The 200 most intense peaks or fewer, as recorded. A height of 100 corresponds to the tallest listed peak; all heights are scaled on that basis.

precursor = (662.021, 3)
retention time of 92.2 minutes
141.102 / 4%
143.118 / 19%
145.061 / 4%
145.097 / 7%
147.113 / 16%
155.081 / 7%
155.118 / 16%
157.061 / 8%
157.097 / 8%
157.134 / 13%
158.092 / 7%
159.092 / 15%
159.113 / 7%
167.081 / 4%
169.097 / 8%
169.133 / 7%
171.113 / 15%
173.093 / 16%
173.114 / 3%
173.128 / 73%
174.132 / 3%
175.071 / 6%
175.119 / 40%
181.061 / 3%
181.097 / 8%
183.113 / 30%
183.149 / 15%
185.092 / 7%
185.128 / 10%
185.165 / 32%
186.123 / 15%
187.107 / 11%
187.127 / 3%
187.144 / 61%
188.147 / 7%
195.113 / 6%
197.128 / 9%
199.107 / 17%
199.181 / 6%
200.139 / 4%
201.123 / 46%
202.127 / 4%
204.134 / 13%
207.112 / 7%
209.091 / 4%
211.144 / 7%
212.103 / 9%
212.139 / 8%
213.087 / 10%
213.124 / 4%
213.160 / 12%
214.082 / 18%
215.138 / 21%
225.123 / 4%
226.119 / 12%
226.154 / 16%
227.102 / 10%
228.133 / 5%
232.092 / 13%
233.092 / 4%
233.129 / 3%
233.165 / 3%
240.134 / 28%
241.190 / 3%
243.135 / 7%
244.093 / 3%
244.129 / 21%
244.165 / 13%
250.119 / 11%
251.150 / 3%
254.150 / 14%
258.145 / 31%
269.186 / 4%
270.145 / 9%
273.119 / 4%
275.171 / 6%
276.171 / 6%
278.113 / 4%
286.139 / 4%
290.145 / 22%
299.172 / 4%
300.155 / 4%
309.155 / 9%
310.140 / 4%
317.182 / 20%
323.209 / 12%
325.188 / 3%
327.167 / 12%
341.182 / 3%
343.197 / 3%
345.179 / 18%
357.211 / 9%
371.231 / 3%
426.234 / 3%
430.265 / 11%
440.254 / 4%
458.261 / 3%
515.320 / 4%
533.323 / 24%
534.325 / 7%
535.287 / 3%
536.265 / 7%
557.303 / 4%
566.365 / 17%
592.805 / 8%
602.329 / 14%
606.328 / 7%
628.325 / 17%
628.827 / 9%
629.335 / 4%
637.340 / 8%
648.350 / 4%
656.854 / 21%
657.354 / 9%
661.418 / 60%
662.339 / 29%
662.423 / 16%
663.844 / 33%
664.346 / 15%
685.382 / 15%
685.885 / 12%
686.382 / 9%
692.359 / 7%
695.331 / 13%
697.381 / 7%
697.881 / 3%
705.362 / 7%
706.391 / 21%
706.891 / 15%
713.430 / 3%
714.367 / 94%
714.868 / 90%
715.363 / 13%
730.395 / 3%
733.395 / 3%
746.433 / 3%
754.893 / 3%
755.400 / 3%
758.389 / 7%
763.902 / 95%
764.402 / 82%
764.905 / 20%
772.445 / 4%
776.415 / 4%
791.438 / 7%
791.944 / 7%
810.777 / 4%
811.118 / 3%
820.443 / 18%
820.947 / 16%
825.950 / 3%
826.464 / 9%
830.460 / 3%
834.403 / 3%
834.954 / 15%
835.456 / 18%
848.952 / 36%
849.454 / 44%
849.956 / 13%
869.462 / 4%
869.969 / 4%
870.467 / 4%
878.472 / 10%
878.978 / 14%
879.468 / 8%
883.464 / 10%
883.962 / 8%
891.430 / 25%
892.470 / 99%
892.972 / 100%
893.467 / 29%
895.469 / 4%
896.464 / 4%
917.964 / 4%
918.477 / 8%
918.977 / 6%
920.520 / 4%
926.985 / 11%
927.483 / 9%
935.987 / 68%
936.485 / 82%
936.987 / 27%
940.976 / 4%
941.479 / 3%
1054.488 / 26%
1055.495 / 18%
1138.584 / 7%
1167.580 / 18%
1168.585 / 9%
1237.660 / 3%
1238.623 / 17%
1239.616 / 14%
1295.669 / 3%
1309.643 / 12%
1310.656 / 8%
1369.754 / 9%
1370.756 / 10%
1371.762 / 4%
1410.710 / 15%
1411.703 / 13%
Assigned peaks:
ion	m/z
y_2	290.145
y_5	695.331
y_8++	536.265
y_9++	592.805
y_10++	628.325
y_11++	663.844
y_12++	714.367
y_13++	763.902
y_14++	820.443
y_15++	848.952
y_16++	892.470
y_17++	935.987
b_2	201.123
b_4	345.179
b_5	458.261
y_2-NH3	273.119
y_6-NH3	834.403
y_7-NH3	891.430
y_8-NH3	1054.488
y_9-NH3	1167.580
y_10-NH3	1238.623
y_11-NH3	1309.643
y_12-NH3	1410.710
y_12-H2O++	705.362
y_13-H2O++	754.893
y_16-H2O++	883.464
y_17-H2O++	926.985
b_2-H2O	183.113
b_3-H2O	270.145
b_4-H2O	327.167
b_5-H2O	440.254
a_2	173.128
a_4	317.182
a_5	430.265
GL-CO internal	143.118
SG internal	145.061
TA-CO internal	145.097
TA-H2O internal	155.081
SS-H2O internal	157.061
AL-CO internal	157.134
GL internal	171.113
TA internal	173.093
SS internal	175.071
AL internal	185.128
LV-CO internal	185.165
LV internal	213.160
SSG-H2O internal	214.082
TAA-H2O internal	226.119
SSG internal	232.092
SGL-H2O internal	240.134
TAA internal	244.129
SGL internal	258.145
VTAA internal	343.197
SGLV internal	357.211
GLVT internal	371.231
a_2 13C	174.132
b_2 13C	202.127
SSG internal 13C	233.092
y_10++ 13C	628.827
y_11++ 13C	664.346
y_12++ 13C	714.868
y_13-H2O++ 13C	755.400
y_13++ 13C	764.402
y_13++ 13C2	764.905
y_14++ 13C	820.947
y_15++ 13C	849.454
y_15++ 13C2	849.956
y_16-H2O++ 13C	883.962
y_16++ 13C	892.972
y_16++ 13C2	893.467
y_17-H2O++ 13C	927.483
y_17++ 13C	936.485
y_17++ 13C2	936.987
y_8-NH3 13C	1055.495
y_9-NH3 13C	1168.585
y_10-NH3 13C	1239.616
y_11-NH3 13C	1310.656
y_12-NH3 13C	1411.703
Proposed sequence: LSSGLVTAALYGRLYERD 0.99
Modifications: none
Molecular formula: C88H142N24O28
Calculated mass: 1983.0425 Da
Explained intensity: 62%
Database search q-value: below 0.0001
From protein: Biotinidase (BTD, A0A9L0S9N2)

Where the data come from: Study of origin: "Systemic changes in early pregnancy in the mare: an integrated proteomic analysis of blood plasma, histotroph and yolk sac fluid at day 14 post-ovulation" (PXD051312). Source organism: Equus caballus. Proteolytic enzyme: trypsin. Acquired with HCD fragmentation.